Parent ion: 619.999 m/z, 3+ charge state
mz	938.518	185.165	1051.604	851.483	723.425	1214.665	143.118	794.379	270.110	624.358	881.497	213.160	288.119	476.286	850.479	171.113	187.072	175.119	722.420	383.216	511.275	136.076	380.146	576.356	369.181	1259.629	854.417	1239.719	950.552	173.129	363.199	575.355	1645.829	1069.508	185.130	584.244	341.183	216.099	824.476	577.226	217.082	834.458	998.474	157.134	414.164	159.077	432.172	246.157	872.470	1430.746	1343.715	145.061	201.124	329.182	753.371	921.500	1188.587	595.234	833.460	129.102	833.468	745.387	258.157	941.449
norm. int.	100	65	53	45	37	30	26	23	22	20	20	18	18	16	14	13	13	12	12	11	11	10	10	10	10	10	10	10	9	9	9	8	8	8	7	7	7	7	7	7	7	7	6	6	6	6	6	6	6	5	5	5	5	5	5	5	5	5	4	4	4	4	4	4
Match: LVSGASEYLGGTVLQHAR
How sure: very high, 99%
Runners-up: n/a
Mods: none | Matched intensity: 64% | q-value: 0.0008 | Taxon: Streptomyces rimosus | Observed mass: 1856.975 Da | Residues whose order the peaks leave open: L1-V2, S3-A5
Interpreted peaks:
- 175.12: y1
- 246.16: y2
- 383.22: y3
- 511.28: y4
- 624.36: y5
- 723.43: y6
- 824.48: y7
- 881.50: y8
- 938.52: y9
- 1051.60: y10
- 1214.67: y11
- 1343.72: y12
- 1430.75: y13
- 1645.83: y16
- 213.16: b2
- 921.50: y9-NH3
- 185.17: a2
- 143.12: int(LG-CO)
- 145.06: int(SG)
- 159.08: int(AS)
- 171.11: int(LG)
- 173.13: int(TV-CO)
- 201.12: int(TV)
- 216.10: int(SGA)
- 217.08: int(SE)
- 270.11: int(ASE-H2O)
- 288.12: int(ASE)
- 329.18: int(LGGT)
- 380.15: int(SEY)
- 136.08: immonium Y

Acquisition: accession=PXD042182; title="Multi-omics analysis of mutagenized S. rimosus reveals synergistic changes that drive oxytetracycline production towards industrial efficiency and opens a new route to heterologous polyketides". This one is from Streptomyces rimosus subsp. rimosus. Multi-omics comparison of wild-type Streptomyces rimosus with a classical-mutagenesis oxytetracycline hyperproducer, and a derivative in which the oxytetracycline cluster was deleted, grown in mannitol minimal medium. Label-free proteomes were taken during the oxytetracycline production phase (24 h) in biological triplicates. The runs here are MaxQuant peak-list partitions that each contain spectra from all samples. Sample conditions: material: cells. The proteins underwent trypsin digestion. The mass spectrometer was Q Exactive HF. Charge deconvolution was applied to those fragments whose charge was readable.